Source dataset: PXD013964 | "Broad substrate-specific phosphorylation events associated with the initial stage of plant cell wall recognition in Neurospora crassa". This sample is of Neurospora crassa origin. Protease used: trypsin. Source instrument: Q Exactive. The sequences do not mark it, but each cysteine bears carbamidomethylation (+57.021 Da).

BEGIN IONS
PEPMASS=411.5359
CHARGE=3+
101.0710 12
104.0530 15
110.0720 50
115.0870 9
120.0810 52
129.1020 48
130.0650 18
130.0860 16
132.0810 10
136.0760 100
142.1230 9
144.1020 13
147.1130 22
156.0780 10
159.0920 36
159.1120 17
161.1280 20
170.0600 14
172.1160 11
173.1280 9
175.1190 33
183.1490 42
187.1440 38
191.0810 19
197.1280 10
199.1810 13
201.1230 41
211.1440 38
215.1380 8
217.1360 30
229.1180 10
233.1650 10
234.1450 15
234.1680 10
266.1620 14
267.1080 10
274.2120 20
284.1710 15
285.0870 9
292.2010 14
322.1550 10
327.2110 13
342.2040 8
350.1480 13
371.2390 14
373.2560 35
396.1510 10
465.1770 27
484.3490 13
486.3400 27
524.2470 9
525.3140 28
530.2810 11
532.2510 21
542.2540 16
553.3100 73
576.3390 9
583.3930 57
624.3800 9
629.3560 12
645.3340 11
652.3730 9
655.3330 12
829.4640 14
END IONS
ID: YWDIIEEHK
Reliability: very strong
Runners-up: none found
Monoisotopic mass: 1231.5873 Da; Explained intensity: 30%; Cleavages seen: 6 of 8; Observed mass: 1231.586 Da
Identified fragments:
| m/z | ion |
|---|---|
| 147.11 | y1 |
| 284.17 | y2 |
| 542.25 | y4 |
| 655.33 | y5 |
| 350.15 | b2 |
| 465.18 | b3 |
| 129.10 | y1-H2O |
| 130.09 | y1-NH3 |
| 266.16 | y2-H2O |
| 524.25 | y4-H2O |
| 322.16 | a2 |
| 342.20 | DII internal |
| 396.15 | EEH internal |
| 110.07 | imm. H |
| 136.08 | imm. Y |
| 159.09 | imm. W |